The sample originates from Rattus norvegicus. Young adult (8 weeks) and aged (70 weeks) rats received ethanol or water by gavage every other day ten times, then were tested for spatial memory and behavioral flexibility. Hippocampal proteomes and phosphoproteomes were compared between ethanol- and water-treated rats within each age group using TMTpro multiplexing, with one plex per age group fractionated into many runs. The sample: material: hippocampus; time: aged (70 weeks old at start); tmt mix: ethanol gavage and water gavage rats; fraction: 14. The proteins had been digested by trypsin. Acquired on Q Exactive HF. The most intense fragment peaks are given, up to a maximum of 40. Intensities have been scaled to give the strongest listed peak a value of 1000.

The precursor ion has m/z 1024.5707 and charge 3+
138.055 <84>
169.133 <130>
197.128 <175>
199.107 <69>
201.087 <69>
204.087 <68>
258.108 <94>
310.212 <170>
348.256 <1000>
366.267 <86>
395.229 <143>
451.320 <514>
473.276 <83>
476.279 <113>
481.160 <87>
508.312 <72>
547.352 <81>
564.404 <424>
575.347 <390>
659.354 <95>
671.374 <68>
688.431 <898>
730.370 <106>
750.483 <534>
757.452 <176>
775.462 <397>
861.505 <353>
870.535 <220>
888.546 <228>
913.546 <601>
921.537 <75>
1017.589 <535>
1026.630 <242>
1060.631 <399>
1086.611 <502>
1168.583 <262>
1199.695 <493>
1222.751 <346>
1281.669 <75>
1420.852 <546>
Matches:
1. [+304.2071]-GNVLSLEC[+47.9847]IAEGLPTPVIYWIK[+304.2071]	probable
Calculated mass: 3070.6910 Da
Explained intensity: 71%
Bond coverage: 15 of 21
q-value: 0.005
Neutral mass: 3070.690 Da
Order taken from the database: G1-N2, A10-L13, P14-T15, P16-V17
Ion assignments: 169.13 internal PV-CO, 197.13 internal PV, 199.11 internal PT, 201.09 internal AE, 258.11 internal AEG, 310.21 internal PVI, 395.23 internal PTPV, 451.32 y1, 473.28 internal PVIY, 476.28 b2, 481.16 internal SLEC[+47.9847], 508.31 internal PTPVI, 547.35 a3, 564.40 y2, 575.35 b3, 659.35 internal PVIYW, 671.37 internal PTPVIY, 688.43 b4, 750.48 y3, 757.45 b5-H2O, 775.46 b5, 870.54 b6-H2O, 888.55 b6, 913.55 y4, 1017.59 b7, 1026.63 y5, 1168.58 b8, 1222.75 y7, 1281.67 b9, 1420.85 y9